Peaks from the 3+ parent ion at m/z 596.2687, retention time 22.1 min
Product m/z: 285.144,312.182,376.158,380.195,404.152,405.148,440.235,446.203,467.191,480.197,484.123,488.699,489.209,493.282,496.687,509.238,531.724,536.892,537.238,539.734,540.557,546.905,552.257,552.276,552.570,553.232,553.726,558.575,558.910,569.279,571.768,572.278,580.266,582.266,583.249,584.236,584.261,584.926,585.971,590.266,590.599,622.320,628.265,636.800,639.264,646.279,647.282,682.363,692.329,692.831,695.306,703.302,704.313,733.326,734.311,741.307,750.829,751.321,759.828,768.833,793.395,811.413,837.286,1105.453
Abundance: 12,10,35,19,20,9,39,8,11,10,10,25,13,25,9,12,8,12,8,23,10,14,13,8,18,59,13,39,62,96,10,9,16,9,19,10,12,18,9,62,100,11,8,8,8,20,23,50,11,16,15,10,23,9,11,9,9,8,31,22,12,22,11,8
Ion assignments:
312.182: y2
440.235: y3
569.279: y4
285.144: y4^2
682.363: y5
811.413: y6
539.734: y8^2
583.249: y9^2
704.313: y11^2
768.833: y12^2
558.575: y13^3
380.195: b3
493.282: b4
622.320: b5
488.699: b8^2
1105.453: b9
553.232: b9^2
552.257: y4-NH3
793.395: y6-H2O
639.264: y10-NH3^2
695.306: y11-H2O^2
759.828: y12-H2O^2
480.197: b8-NH3^2
590.266: p-H2O^3
590.599: p-NH3^3
509.238: int HELE
558.910: y13^3 isotope
Candidate sequences: {"IHELESENELEQHR with an aluminium ion in place of three protons (+23.958 Da); the site is not settled": "probable"}
Neutral mass: 1785.784 Da

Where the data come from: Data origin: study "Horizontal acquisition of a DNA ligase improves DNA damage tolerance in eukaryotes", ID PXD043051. Species: Adineta vaga. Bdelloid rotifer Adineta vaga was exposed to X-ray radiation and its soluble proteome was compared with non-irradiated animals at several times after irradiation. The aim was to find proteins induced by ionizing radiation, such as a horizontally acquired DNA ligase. Sample details: material: whole animal soluble protein extract. Proteolytic enzyme: trypsin. These spectra were measured on timsTOF Pro.